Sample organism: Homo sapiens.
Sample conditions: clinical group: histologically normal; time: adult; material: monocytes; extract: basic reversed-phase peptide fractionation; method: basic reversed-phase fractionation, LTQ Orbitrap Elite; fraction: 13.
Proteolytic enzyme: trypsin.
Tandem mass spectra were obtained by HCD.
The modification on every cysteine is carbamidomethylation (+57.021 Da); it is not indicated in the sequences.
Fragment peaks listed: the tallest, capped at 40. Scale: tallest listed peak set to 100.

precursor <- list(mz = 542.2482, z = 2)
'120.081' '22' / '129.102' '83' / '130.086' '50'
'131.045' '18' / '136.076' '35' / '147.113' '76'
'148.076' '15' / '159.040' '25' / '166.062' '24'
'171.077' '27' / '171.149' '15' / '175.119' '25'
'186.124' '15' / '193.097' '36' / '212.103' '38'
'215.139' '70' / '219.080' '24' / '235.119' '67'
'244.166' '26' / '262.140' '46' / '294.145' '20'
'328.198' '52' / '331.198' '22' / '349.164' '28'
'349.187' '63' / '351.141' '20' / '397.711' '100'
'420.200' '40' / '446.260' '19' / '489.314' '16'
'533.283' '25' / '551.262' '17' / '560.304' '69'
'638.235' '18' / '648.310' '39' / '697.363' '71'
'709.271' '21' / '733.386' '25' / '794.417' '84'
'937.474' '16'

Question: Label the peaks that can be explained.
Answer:
* 147.113 = y1 +K
* 262.140 = y2 +D
* 446.260 = y4 +AL
* 560.304 = y5 +N
* 697.363 = y6 +H
* 349.187 = y6++
* 794.417 = y7 +P
* 397.711 = y7++
* 159.040 = b1 +[+43.0058]-D
* 638.235 = b5
* 709.271 = b6 +A
* 129.102 = y1-H2O
* 130.086 = y1-NH3
* 131.045 = a1
* 235.119 = internal-PH
* 349.164 = internal-PHN
* 420.200 = internal-PHNA
* 533.283 = internal-PHNAL
* 648.310 = internal-PHNALD

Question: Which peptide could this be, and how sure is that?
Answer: [+43.0058]-DMPHNALDK
How sure: 99%
Next best: none in contention

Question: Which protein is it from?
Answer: Protein-tyrosine kinase 2-beta (PTK2B, Q14289), residues 189 to 197.